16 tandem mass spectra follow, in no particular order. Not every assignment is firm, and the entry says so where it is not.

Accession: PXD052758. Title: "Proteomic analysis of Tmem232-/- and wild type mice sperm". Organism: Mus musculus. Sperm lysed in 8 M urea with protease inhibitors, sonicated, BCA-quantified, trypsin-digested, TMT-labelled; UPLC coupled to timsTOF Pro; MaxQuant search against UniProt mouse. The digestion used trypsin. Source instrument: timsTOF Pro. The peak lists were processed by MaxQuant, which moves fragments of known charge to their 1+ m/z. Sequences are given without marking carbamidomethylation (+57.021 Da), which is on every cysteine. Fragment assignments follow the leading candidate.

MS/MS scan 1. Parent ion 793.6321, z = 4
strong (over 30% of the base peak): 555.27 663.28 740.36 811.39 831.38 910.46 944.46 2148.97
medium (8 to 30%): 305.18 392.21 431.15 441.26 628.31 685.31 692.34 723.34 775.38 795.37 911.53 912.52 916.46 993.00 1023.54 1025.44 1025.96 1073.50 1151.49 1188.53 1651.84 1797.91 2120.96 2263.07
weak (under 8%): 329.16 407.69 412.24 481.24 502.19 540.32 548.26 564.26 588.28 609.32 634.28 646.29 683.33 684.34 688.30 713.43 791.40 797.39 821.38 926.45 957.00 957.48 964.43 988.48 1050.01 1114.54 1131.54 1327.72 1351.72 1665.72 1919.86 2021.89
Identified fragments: 305.18 [y_3], 392.21 [y_4], 540.32 [internal-PMVLV], 555.27 [y_5], 663.28 [b_6], 683.33 [y_6], 723.34 [y_7-NH3], 740.36 [y_7], 811.39 [y_8], 831.38 [b_8], 910.46 [y_9], 916.46 [a_9], 926.45 [b_9-H2O], 944.46 [b_9], 1023.54 [y_10], 1025.44 [b_19^2], 1050.01 [y_20^2], 1073.50 [b_10], 1114.54 [y_21^2], 1131.54 [b_21^2], 1188.53 [b_11], 1797.91 [y_17], 2120.96 [a_20], 2148.97 [b_20]
Top hit: FGSFHSPALEDADFDGKPMVLVAGQYSTGK 99%
Molecular formula: C143H211N35O45S | Calculated monoisotopic mass: 3170.5019 Da | Stretches of unproven order: F1-S6, P7-A8, A12-D13, F14-M19, T28-K30

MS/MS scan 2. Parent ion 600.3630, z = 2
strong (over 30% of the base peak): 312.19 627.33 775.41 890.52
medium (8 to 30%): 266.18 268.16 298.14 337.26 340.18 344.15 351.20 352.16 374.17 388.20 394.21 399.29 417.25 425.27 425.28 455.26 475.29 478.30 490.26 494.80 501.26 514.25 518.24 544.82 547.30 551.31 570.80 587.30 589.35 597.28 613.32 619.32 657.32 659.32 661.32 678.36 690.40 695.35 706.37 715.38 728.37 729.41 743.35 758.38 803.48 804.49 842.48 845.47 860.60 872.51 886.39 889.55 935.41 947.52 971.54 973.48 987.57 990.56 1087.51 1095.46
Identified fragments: 589.35 [y_5], 690.40 [y_6], 803.48 [y_7], 872.51 [y_8-H2O], 890.52 [y_8], 987.57 [y_9]
Top hit: VLPSITSEILK 90%
Molecular formula: C55H98N12O17 | Calculated monoisotopic mass: 1198.7173 Da | Stretches of unproven order: V1-L2, S7-K11

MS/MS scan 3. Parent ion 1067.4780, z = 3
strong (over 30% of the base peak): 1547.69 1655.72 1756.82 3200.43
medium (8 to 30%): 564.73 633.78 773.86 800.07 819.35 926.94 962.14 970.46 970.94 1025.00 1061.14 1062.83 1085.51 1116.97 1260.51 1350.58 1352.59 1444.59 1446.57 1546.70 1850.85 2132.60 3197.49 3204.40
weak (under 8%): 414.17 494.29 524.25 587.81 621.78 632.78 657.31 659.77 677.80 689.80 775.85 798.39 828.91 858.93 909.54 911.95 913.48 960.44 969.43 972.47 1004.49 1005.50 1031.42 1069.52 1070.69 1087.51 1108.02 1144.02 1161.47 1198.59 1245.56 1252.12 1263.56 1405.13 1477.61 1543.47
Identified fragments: 564.73 [b_9^2], 773.86 [y_15^2], 819.35 [b_14-NH3^2], 960.44 [b_17-H2O^2], 969.43 [b_17^2], 1031.42 [b_8], 1085.51 [y_21^2], 1263.56 [y_24-H2O^2], 1350.58 [y_13], 1444.59 [b_12], 1546.70 [y_15], 1756.82 [y_17], 1850.85 [b_16], 3200.43 [p]
Top hit: RGPCWCVDPMGQPLPVSPDGQGSTQCSAR 60%; else something unlisted 40%

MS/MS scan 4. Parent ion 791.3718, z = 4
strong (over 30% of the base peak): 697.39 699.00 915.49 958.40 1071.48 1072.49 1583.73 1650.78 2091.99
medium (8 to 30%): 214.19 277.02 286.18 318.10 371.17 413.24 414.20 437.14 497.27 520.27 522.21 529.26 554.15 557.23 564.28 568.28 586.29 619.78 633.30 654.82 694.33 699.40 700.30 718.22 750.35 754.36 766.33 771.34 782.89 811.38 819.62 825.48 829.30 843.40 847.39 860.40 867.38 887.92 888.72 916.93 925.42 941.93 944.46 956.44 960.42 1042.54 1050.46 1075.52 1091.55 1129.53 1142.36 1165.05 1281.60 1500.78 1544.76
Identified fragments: 214.19 [a_2], 371.17 [internal-PLC], 413.24 [y_7^2], 520.27 [b_4], 554.15 [internal-DYCD], 586.29 [y_10^2], 694.33 [y_12-H2O^2], 697.39 [y_6], 825.48 [y_7], 958.40 [b_7], 1042.54 [y_9], 1071.48 [b_8], 1281.60 [b_10], 1650.78 [y_15], 2091.99 [y_19]
Top hit: KLYDYCDIPLCASASSFECGKPQVEPK 90%
Molecular formula: C138H212N34O45S3 | Calculated monoisotopic mass: 3161.4508 Da | Stretches of unproven order: K1-D4, Y5-D7, P9-L10, C11-A12, S13-F17, C19-G20, P22-K27

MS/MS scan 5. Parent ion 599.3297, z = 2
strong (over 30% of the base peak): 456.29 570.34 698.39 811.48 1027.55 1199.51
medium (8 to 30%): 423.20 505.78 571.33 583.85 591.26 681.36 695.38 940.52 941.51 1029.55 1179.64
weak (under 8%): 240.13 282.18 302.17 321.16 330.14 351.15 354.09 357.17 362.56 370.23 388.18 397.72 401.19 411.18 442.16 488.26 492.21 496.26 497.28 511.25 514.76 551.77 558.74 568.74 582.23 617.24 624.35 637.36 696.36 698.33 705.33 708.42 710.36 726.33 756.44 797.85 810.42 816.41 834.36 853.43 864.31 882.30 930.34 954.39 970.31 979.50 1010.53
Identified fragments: 456.29 [y_4], 570.34 [y_5], 698.39 [y_6], 811.48 [y_7], 940.52 [y_8], 1010.53 [y_9-NH3], 1027.55 [y_9]
Top hit: AVSELQNPAIR 99%
Molecular formula: C51H88N16O17 | Calculated monoisotopic mass: 1196.6513 Da | Stretches of unproven order: A1-V2, P8-R11

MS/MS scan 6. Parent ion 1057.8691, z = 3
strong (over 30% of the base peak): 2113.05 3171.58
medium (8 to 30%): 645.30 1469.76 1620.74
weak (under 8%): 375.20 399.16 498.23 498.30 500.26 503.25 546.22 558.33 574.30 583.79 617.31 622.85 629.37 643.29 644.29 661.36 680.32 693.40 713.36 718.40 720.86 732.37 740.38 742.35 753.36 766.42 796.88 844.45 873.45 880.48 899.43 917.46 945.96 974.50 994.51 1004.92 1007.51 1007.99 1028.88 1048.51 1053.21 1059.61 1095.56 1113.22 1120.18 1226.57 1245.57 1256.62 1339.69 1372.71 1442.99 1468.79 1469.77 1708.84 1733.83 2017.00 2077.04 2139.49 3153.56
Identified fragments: 498.30 [b_4], 558.33 [y_5], 629.37 [y_6], 661.36 [b_5], 753.36 [b_12^2], 766.42 [y_7], 873.45 [b_7], 880.48 [y_8], 994.51 [y_9], 1095.56 [y_10], 1245.57 [b_10], 1339.69 [y_12], 1620.74 [b_13], 1733.83 [b_14], 2077.04 [b_17], 3171.58 [p]
Top hit: LRDLYPDEQDLFDIVLMTNNHAQVGVR 99%
Molecular formula: C139H219N39O44S | Calculated monoisotopic mass: 3170.5819 Da | Stretches of unproven order: L1-L4, P6-D7, E8-D10, L11-F12, L16-M17, Q23-R27

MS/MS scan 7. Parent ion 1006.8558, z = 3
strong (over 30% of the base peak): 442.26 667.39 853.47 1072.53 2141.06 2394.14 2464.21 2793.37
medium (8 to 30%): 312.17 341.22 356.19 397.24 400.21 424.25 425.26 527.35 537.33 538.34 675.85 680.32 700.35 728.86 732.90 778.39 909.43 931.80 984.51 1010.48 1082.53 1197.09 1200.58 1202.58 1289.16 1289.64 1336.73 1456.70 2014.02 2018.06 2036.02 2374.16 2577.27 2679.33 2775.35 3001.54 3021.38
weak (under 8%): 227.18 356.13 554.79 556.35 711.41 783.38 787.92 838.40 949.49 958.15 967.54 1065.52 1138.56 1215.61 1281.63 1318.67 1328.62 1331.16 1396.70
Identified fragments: 227.18 [b_2], 312.17 [y_2], 341.22 [b_3], 356.19 [internal-QVGA], 424.25 [b_4-H2O], 425.26 [y_3], 442.26 [b_4], 537.33 [b_5-H2O], 538.34 [y_4], 667.39 [y_5], 700.35 [y_11^2], 728.86 [y_12^2], 778.39 [y_13^2], 853.47 [y_6], 949.49 [y_16^2], 984.51 [y_7], 1082.53 [y_18^2], 1197.09 [y_20^2], 1200.58 [y_9], 1289.16 [y_22^2], 1318.67 [b_12-NH3], 1328.62 [y_10], 1331.16 [y_23-NH3^2], 1396.70 [y_24^2], 1456.70 [y_12], 2464.21 [y_21], 2577.27 [y_22], 2775.35 [y_24-NH3]
Top hit: IINTLATQEHTLQVGAQESMWEILHR 99%
Molecular formula: C132H212N38O41S | Calculated monoisotopic mass: 3017.5393 Da | Stretches of unproven order: T7-Q8, E9-H10, T11-Q13, E18-S19, H25-R26

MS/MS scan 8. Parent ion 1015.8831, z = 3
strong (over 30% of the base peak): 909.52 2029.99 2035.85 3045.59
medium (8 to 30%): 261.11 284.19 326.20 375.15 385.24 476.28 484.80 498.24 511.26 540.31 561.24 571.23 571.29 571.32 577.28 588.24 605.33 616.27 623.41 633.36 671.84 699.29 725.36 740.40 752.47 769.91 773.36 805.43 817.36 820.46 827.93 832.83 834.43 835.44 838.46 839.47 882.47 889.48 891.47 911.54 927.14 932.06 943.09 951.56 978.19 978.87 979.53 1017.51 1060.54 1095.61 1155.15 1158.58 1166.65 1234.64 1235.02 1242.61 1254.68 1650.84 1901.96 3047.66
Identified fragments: 633.36 [y_11^2], 820.46 [b_8-H2O], 838.46 [b_8], 882.47 [y_16-NH3^2], 909.52 [y_8], 951.56 [b_9], 978.19 [y_27^3], 1095.61 [y_9], 1166.65 [y_10], 1650.84 [b_16-NH3]
Top hit: IPLSQAEVIQEGSDVTLVAWGTQVHVIR 60%; else something unlisted 40%

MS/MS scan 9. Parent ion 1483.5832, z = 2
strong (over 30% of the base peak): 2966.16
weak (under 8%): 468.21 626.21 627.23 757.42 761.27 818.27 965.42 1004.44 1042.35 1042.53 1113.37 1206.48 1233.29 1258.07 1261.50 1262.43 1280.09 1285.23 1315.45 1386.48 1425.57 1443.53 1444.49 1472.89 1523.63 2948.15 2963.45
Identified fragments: 1042.35 [y_9], 1315.45 [y_12], 1386.48 [y_13], 2966.16 [p]
Top hit: EDMAALEKDYEEVGADSAEGDDEGEEY 60%; else something unlisted 40%

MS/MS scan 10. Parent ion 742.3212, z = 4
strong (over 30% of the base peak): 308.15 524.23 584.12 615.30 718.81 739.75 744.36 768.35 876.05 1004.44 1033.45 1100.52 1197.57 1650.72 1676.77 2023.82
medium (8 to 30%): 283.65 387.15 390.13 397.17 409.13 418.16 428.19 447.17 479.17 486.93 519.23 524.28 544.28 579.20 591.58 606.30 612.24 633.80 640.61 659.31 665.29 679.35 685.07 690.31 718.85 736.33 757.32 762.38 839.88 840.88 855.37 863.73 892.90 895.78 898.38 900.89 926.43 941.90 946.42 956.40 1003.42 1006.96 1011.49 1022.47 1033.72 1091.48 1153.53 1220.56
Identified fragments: 308.15 [b_5^2], 387.15 [internal-EEQ], 428.19 [b_7-NH3^2], 615.30 [b_5], 718.81 [y_13^2], 744.36 [y_7-H2O], 757.32 [b_13-NH3^2], 762.38 [y_7], 768.35 [y_14^2], 855.37 [b_7-NH3], 1003.42 [y_18-H2O^2], 1091.48 [y_10], 1220.56 [y_11], 1650.72 [y_15], 2023.82 [y_18]
Top hit: KVEEEQEADEEDVSEEEAEDREGASK 90%
Molecular formula: C117H184N32O58 | Calculated monoisotopic mass: 2965.2432 Da | Stretches of unproven order: K1-E5, Q6-A8, D9-E11, S14-E15, E17-E19, D20-K26

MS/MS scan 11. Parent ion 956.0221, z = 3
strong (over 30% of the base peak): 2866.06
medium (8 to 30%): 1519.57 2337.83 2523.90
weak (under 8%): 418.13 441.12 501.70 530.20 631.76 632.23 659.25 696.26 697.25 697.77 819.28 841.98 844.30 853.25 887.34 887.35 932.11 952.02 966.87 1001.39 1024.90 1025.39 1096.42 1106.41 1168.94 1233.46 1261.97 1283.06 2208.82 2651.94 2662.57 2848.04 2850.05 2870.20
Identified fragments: 530.20 [b_5], 659.25 [b_6], 696.26 [y_11^2], 819.28 [b_7], 887.35 [y_7], 966.87 [y_16^2], 1001.39 [y_8], 1168.94 [y_19^2], 1233.46 [y_20^2], 1261.97 [y_21^2], 1519.57 [y_12], 2651.94 [y_22], 2866.06 [p]
Top hit: VDEGEECDCGPVQECTNPCCDAHK 90%
Molecular formula: C109H168N34O47S5 | Calculated monoisotopic mass: 2865.0405 Da | Stretches of unproven order: V1-D2, C9-V12, E14-T16, P18-K24

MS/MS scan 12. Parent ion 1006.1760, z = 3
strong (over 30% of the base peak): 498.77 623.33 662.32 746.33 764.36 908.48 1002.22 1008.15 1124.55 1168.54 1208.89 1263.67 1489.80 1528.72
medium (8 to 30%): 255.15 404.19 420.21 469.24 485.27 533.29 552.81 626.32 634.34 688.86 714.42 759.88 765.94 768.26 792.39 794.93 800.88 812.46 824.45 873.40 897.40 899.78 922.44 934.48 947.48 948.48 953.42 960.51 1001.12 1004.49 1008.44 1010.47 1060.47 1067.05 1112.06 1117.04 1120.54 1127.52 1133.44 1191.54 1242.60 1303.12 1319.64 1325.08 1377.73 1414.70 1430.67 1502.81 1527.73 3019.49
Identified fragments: 533.29 [y_5], 552.81 [b_10^2], 623.33 [b_12-NH3^2], 662.32 [y_6], 688.86 [b_13^2], 764.36 [y_14^2], 908.48 [b_8], 947.48 [b_18^2], 1010.47 [y_9], 1242.60 [b_23^2], 1430.67 [y_13], 1489.80 [b_14], 1527.73 [y_14]
Top hit: VLTSEQHIPVSANLPSGYLGYQELGMGR 90%
Molecular formula: C133H210N36O42S | Calculated monoisotopic mass: 3015.5124 Da | Stretches of unproven order: V1-I8, P9-V10, S11-N13, S16-Y18, G20-Q22, L24-R28

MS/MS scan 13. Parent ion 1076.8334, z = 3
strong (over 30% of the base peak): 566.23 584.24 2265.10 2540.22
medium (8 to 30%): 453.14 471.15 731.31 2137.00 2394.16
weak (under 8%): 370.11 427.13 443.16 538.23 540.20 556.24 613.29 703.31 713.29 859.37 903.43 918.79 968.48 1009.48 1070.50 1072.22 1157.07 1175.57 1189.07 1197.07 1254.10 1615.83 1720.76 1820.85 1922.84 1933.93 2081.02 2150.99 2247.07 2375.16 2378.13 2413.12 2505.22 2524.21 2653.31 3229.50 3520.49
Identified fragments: 1009.48 [y_20-H2O^2], 1820.85 [y_17], 2150.99 [b_22-NH3], 2247.07 [b_23-H2O], 2265.10 [b_23]
Top hit: DNPQPGALPSESASGGFVGDRQPNSGLSCGNR 55%; else something unlisted 45%

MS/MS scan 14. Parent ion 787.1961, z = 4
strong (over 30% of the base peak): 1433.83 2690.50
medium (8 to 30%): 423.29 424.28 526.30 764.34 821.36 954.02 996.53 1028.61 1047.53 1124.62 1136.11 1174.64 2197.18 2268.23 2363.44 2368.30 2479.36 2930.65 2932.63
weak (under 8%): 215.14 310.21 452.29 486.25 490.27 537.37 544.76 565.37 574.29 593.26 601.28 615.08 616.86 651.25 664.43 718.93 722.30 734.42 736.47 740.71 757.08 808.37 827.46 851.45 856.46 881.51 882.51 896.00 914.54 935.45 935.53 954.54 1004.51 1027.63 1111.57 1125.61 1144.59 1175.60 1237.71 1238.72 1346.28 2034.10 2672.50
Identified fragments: 215.14 [b_2], 310.21 [internal-IPV], 526.30 [y_4], 827.46 [y_21^3], 881.51 [y_7], 896.00 [y_15^2], 996.53 [y_8], 1124.62 [y_9], 1125.61 [y_19-H2O^2], 1237.71 [y_10], 1433.83 [y_12], 2034.10 [y_17], 2197.18 [y_18], 2268.23 [y_19], 2672.50 [y_23-H2O], 2690.50 [y_23]
Top hit: TLAGLPLLVAYKDDEIPVLKDELIHELK 90%
Molecular formula: C146H241N33O43 | Calculated monoisotopic mass: 3144.7686 Da | Stretches of unproven order: T1-L2, A3-L5, P6-L7, L8-V9, K12-D13, D14-I16, P17-V18, E22-I24, H25-K28

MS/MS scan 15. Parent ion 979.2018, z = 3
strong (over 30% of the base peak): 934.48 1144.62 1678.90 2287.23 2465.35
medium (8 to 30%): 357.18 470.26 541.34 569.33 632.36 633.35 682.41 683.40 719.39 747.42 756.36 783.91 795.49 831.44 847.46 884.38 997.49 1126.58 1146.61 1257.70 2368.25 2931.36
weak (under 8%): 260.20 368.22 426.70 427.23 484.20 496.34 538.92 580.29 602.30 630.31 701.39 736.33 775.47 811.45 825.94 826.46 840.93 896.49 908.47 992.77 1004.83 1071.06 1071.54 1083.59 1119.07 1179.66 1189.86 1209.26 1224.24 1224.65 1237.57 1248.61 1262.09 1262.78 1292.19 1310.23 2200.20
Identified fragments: 260.20 [y_2], 357.18 [b_4], 470.26 [b_5], 541.34 [a_6], 569.33 [b_6], 632.36 [y_6], 682.41 [b_7], 701.39 [y_7-H2O], 719.39 [y_7], 795.49 [b_8], 831.44 [b_16-NH3^2], 847.46 [y_8], 896.49 [b_17^2], 934.48 [y_9], 1071.06 [y_20^2], 1119.07 [y_21-NH3^2], 1144.62 [y_11], 1224.65 [y_23-H2O^2], 1257.70 [y_12], 1262.78 [b_12], 1310.23 [y_25-NH3^2], 1678.90 [b_16], 2200.20 [b_21-NH3], 2287.23 [b_22-NH3]
Top hit: ADIGLVILEKPIDGDEIPLSQSPSTSLK 90%
Molecular formula: C130H219N31O45 | Calculated monoisotopic mass: 2934.5801 Da | Stretches of unproven order: A1-G4, E9-I12, D13-E16, P18-L19, P23-S26, L27-K28

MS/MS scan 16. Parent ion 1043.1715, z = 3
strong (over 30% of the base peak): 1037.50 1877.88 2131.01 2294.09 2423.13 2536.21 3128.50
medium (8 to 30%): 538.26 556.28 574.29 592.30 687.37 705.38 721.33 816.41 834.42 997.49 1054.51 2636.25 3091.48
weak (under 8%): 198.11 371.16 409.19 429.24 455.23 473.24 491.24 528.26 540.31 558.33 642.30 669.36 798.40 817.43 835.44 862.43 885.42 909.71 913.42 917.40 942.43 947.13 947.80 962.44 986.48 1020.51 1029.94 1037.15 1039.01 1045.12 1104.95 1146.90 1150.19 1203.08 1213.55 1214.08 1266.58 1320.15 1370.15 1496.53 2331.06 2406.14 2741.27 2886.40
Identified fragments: 409.19 [y_3-NH3], 473.24 [b_4-H2O], 491.24 [b_4], 574.29 [b_5-H2O], 592.30 [b_5], 642.30 [y_5], 687.37 [b_6-H2O], 705.38 [b_6], 816.41 [b_7-H2O], 834.42 [b_7], 997.49 [b_8], 1037.15 [p-H2O^3], 1037.50 [y_18^2], 1054.51 [b_9], 1877.88 [y_16], 2131.01 [y_19], 2294.09 [y_20], 2423.13 [y_21], 2536.21 [y_22]
Top hit: EIFTTLEYGPVPESHACALAWLDTHNR 90%
Molecular formula: C140H207N37O43S | Calculated monoisotopic mass: 3126.4869 Da | Stretches of unproven order: E1-T4, P10-V11, P12-L22, D23-R27